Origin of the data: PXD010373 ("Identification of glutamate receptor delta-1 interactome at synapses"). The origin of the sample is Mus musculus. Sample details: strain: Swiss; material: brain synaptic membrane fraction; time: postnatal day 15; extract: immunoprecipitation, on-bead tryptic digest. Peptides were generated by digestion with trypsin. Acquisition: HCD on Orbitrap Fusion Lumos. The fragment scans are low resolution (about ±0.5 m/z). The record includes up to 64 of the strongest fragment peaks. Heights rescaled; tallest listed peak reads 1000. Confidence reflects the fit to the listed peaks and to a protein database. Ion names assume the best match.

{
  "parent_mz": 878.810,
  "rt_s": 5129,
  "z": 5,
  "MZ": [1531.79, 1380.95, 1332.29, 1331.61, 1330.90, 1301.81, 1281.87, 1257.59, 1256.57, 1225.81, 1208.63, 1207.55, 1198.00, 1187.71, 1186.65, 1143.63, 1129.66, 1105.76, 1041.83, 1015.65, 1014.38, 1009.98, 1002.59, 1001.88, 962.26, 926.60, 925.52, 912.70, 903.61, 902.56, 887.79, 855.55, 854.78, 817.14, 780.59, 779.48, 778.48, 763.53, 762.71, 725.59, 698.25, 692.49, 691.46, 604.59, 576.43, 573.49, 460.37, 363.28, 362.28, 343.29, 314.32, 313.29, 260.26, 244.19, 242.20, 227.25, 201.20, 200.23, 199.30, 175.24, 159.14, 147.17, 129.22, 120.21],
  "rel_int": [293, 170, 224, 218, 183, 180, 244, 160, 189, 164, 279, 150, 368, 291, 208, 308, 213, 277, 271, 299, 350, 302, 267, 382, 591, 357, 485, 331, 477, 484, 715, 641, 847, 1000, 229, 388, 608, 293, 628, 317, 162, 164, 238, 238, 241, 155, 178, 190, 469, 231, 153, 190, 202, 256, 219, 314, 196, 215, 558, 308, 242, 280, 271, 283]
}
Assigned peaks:
  147.17 y1 +K
  362.28 y3 +SQ
  576.43 y5 +TL
  691.46 y6 +D
  778.48 y7 +S
  925.52 y8 +F
  1256.57 y11 +DDT
  912.70 b16²⁺
  962.26 b17²⁺ +V
  762.71 b20³⁺ +PHQ
  854.78 b22³⁺ +YI
  1330.90 b23²⁺ +V
  887.79 b23³⁺
  1001.88 b26³⁺ +VQD
  260.26 a3
  120.21 F immonium
  779.48 y7 13C
  926.60 y8 13C
  1257.59 y11 13C
Top hit: ASEDWWEGRHNGIDGLVPHQYIVVQDMDDTFSDTLSQK via the M+1 peak
Estimated confidence: 0.80
Not ruled out: ASEDWWEGRHN[+0.9840]GIDGLVPHQYIVVQDMDDTFSDTLSQK, probability 0.10
From protein: SLIT-ROBO Rho GTPase-activating protein 1 (Srgap1, Q91Z69)
Organism: Mus musculus